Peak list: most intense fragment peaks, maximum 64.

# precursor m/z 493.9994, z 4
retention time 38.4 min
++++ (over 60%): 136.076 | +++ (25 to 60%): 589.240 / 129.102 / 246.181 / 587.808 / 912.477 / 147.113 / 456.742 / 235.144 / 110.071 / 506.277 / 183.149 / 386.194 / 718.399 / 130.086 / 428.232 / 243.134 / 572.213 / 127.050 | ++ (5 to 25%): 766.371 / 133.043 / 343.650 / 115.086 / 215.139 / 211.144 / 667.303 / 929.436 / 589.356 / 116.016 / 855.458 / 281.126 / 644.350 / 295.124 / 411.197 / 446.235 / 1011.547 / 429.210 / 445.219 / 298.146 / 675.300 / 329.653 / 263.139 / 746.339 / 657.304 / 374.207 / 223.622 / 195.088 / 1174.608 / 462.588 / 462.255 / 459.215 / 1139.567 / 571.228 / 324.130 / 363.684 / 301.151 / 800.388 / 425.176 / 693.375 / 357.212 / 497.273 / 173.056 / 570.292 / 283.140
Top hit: GDKQC(+57.02)PLYVGHETLEVK [confident, 99%]
PTMs: carbamidomethylation on C5
Molecular formula: C86H137N23O28S
Bonds covered: 13 of 16
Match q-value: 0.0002
Order not shown by the fragments: G1-D2, T13-E15
Fragment ions: {"147.113": "y1", "246.181": "y2", "589.356": "y5", "718.399": "y6", "855.458": "y7", "428.232": "y7++", "912.477": "y8", "456.742": "y8++", "1011.547": "y9", "506.277": "y9++", "1174.608": "y10", "587.808": "y10++", "644.350": "y11++", "462.255": "y12+++", "173.056": "b2", "301.151": "b3", "429.210": "b4", "589.240": "b5", "295.124": "b5++", "343.650": "b6++", "129.102": "y1-H2O", "130.086": "y1-NH3", "357.212": "y3-H2O", "497.273": "y9-H2O++", "283.140": "b3-H2O", "411.197": "b4-H2O", "571.228": "b5-H2O", "572.213": "b5-NH3", "183.149": "PL-CO internal", "195.088": "GH internal", "211.144": "PL internal", "215.139": "TL internal", "235.144": "YV-CO internal", "243.134": "LE internal", "263.139": "YV internal", "324.130": "GHE internal", "374.207": "PLY internal", "425.176": "GHET internal", "110.071": "imm. H", "133.043": "imm. C(cam)", "136.076": "imm. Y", "462.588": "y12+++ 13C"}

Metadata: Recorded for this sample: organism: Brassica napus; material: rapeseed protein isolate; extract: alkaline extraction, acid precipitation, soluble at pH 7.2, ultrafiltration 3 kDa. Digestion protease: trypsin. Instrument = Orbitrap Exploris 480; fragmentation = HCD.